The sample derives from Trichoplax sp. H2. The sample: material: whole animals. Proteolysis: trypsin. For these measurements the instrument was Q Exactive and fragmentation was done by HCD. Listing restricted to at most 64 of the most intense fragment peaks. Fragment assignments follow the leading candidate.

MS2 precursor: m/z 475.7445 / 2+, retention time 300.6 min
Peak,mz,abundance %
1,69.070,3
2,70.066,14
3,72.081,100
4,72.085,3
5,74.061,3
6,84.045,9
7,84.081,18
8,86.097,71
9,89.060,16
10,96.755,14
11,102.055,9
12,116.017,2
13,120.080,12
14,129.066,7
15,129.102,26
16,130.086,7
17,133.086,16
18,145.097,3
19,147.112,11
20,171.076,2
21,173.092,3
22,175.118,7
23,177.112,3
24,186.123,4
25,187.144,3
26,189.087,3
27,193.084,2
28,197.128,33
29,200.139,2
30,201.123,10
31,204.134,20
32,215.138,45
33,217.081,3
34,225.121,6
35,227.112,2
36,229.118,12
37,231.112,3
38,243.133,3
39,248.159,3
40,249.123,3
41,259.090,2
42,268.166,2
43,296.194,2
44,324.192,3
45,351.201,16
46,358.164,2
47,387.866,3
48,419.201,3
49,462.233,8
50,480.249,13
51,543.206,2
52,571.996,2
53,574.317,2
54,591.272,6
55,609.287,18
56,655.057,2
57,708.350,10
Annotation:
mz,ion
72.081,imm V
84.045,imm E-H2O
84.081,imm K-NH3
86.097,imm L/I
102.055,a1+
120.080,imm F
129.102,y1-H2O+
130.086,y1-NH3+
147.112,y1+
186.123,y2-H2O+
201.123,VE-CO internal
204.134,y2+
215.138,a2+
225.121,b2-H2O+
229.118,VE internal
243.133,b2+
259.090,EE internal
324.192,b3-H2O+
351.201,y3+
462.233,y4-H2O+
480.249,y4+
591.272,y5-H2O+
609.287,y5+
708.350,y6+
Likeliest peptide: EIVEEFGK
Probability correct: 0.99
Also possible: n/a
Modifications: none | Monoisotopic mass: 949.4757 Da | Cleavages seen: 6 of 7 | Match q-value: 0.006